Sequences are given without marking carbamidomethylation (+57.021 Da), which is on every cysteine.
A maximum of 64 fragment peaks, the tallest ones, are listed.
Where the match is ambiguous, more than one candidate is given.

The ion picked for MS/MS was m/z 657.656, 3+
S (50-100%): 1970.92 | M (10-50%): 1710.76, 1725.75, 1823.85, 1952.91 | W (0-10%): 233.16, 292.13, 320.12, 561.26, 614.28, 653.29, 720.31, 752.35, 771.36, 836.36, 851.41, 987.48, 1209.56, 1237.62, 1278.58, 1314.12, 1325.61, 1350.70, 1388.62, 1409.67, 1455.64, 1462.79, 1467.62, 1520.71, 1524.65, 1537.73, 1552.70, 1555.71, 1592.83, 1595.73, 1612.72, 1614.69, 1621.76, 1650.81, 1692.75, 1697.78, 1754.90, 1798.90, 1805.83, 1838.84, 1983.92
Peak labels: nothing assigned
Possible identities: no peptide assigned

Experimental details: Sample species: Homo sapiens. Conditions of this sample: strain: Caco-2; material: cells. Digested with trypsin. The instrument was Q Exactive. Processing: isotope clusters collapsed and converted to charge 1; other peaks left as measured.